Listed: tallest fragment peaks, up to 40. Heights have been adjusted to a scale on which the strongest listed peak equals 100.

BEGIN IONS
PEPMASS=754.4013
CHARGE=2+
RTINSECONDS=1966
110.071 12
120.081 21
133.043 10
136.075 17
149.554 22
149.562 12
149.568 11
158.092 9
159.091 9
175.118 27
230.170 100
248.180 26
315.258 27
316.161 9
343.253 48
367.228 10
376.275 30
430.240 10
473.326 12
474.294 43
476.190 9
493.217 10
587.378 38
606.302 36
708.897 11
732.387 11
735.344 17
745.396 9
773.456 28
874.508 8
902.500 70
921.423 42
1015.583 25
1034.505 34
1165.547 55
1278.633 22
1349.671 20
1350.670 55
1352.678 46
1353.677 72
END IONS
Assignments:
- 175.118: y1
- 493.217: y4
- 606.302: y5
- 735.344: y6
- 921.423: y7
- 1034.505: y8
- 1165.547: y9
- 343.253: b1
- 474.294: b2
- 587.378: b3
- 773.456: b4
- 902.500: b5
- 1015.583: b6
- 158.092: y1-NH3
- 316.161: y3-NH3
- 476.190: y4-NH3
- 315.258: a1
- 874.508: a5
- 745.396: prec-H2O++
- 133.043: Imm-C(cam)
- 159.091: Imm-W
- 230.170: tag ion
Possible peptides:
1. [TMT6plex]-LMLWEIC[Carbamidomethyl]TGR | 99%
Error: -0.6 ppm
From protein: Pre-rRNA-processing protein IPI3 (CTHT_0014750, G0S1T5)
Location: 108-117
Species: Chaetomium thermophilum
Observed mass: 1506.788 Da

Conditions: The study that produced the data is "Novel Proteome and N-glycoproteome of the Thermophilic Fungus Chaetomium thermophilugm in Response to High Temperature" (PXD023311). Organism: Thermochaetoides thermophila. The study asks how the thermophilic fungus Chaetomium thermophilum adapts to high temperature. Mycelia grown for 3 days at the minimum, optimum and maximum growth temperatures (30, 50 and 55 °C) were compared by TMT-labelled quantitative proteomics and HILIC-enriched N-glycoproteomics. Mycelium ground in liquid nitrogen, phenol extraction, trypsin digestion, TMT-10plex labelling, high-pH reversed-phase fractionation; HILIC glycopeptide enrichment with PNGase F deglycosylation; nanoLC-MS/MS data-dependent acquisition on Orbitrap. Conditions of this sample: strain: CGMCC 3.17990; material: mycelium; medium: CCM medium; time: 3 days growth; temperature: 30, 50 and 55 °C mixed in one TMT set; fraction: 9. The protease here was trypsin. The peptide ions were fragmented by HCD; the mass spectrometer was Q Exactive Plus.